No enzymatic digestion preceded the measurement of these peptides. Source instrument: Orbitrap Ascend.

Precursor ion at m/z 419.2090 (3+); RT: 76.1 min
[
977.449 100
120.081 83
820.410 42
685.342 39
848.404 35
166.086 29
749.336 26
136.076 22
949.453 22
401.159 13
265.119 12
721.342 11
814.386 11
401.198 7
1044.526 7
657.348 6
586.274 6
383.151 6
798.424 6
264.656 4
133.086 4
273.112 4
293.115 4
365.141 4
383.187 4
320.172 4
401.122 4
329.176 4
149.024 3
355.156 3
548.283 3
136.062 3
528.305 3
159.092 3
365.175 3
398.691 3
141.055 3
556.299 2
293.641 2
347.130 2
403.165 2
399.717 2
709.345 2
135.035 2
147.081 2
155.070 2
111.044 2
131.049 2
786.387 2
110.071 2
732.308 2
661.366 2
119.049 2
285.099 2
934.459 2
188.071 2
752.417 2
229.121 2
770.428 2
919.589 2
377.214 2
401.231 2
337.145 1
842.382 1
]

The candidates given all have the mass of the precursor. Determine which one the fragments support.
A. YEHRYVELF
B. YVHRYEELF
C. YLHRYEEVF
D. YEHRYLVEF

A. The matched b and y ions number 7 for A, 4 for B, 1 for C and 5 for D.

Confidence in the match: 0.99
Peak identities: Imm-H = 110.071; Imm-F = 120.081; Imm-Y = 136.076; y1 = 166.086; int. VE = 229.121; a2 = 265.119; b2 = 293.115; b4^2 = 293.641; int. RY = 320.172; int. RYVE = 548.283; int. HRYV = 556.299; b4 = 586.274; a5 = 721.342; b5-NH3 = 732.308; b5 = 749.336; a6 = 820.410; b6 = 848.404; a7 = 949.453; b7 = 977.449